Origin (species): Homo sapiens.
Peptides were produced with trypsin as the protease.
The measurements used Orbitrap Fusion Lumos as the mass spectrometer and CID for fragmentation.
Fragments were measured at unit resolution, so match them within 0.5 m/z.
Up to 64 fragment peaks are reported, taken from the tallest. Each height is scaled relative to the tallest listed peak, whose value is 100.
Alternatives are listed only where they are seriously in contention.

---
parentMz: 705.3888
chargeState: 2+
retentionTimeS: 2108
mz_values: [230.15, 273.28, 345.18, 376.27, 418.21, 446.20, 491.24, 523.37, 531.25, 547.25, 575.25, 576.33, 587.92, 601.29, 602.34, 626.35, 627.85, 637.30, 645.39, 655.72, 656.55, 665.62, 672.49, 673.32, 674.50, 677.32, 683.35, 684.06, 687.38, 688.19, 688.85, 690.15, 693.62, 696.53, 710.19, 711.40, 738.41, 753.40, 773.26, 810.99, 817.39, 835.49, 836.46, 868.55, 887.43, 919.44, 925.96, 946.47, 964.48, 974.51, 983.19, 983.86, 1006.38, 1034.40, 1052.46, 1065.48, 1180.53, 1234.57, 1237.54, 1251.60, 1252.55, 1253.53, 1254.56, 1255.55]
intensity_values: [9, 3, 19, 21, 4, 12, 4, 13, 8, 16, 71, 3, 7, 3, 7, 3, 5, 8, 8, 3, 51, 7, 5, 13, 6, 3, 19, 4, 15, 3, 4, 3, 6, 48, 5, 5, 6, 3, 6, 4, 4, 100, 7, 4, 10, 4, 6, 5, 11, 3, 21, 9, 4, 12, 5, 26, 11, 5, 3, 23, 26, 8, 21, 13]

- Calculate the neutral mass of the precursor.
  1408.763 Da. Working: subtract the proton mass 1.00728 from the m/z, then multiply by 2.

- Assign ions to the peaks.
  [(345.18, "b1"), (376.27, "y1"), (446.20, "b2"), (523.37, "y2"), (547.25, "a3"), (575.25, "b3"), (576.33, "b3 13C"), (637.30, "y3"), (696.53, "p-18^2"), (738.41, "y4"), (773.26, "b5"), (817.39, "y5-18"), (835.49, "y5"), (836.46, "y5 13C"), (887.43, "b6"), (946.47, "y6-18"), (964.48, "y6"), (1034.40, "b7"), (1065.48, "y7")]

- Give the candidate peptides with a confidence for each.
  [+229.1629]-DTEPTNFK[+229.1629]
Est. probability: 0.99

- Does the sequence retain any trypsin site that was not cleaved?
  No, none.

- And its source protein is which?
  Condensin complex subunit 2 (NCAPH, Q15003), residues 145 to 152.

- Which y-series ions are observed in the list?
  y1, y2, y3, y4, y5, y6 and y7.